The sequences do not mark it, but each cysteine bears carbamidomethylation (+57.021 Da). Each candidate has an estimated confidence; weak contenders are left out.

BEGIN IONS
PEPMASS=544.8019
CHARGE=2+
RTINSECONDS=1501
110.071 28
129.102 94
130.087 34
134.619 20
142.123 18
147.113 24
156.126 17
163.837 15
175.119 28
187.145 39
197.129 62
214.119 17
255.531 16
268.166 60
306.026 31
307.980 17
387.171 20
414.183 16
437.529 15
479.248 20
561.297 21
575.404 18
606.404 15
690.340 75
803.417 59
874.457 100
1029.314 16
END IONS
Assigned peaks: 874.457 = y7, 129.102 = y1-18, 690.340 = y5, 197.129 = b2-18, 268.166 = b3-18, 803.417 = y6, 187.145 = a2, 130.087 = y1-17, 147.113 = y1, 561.297 = y4, 479.248 = y8-18(2+)
Peptide: LTALEEREK (confident)
Modifications: none
Monoisotopic mass: 1087.5873 Da
Intensity explained: 66%
Cleavages seen: 5 of 8
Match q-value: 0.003
Protein: Spectrin beta chain, non-erythrocytic 2 (SPTBN2, O15020)
Taxon: Homo sapiens
Order not shown by the fragments: L1-T2, E6-E8

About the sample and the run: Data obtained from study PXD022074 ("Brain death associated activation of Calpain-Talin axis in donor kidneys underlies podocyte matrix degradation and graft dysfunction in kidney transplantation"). The sample was obtained from Homo sapiens. Conditions of this sample: run type: fraction series; material: kidney cortex biopsy, pooled; fraction: gel slice 04. The proteins were cleaved with trypsin. For these measurements the instrument was Q Exactive HF.